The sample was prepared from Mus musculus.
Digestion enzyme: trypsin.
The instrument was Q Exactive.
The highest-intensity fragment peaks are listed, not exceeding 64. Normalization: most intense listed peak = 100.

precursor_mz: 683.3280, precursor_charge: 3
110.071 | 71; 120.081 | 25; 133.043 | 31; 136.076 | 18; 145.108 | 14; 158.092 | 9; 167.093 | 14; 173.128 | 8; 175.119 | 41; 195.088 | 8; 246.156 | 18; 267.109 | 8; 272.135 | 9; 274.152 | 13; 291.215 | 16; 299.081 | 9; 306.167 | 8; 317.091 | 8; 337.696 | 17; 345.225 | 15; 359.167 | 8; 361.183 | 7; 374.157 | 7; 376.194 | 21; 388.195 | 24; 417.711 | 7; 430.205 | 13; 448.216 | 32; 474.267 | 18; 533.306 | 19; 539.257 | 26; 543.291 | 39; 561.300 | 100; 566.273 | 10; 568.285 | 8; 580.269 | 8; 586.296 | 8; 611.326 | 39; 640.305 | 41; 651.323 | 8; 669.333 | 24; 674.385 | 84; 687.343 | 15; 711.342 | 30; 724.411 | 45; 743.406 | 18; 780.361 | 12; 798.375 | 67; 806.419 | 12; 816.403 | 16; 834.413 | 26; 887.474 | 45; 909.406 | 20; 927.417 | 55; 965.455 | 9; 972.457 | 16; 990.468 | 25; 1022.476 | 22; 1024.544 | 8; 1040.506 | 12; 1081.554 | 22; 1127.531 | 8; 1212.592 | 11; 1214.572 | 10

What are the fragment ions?
175.119  y1
376.194  y3
539.257  y4
640.305  y5
711.342  y6
798.375  y7
927.417  y8
1040.506  y9
1127.531  y10
1214.572  y11
361.183  b2
448.216  b3
561.300  b4
674.385  b5
834.413  b6
158.092  y1-NH3
272.135  y2-NH3
359.167  y3-NH3
780.361  y7-H2O
909.406  y8-H2O
430.205  b3-H2O
543.291  b4-H2O
816.403  b6-H2O
990.468  b8-H2O
533.306  a4
806.419  a6
133.043  imm(C(cam))
136.076  imm(Y)
145.108  tag ion

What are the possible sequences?
(itraq4)-SESLLC(cam)SSLESATYSNR (prob. 95%)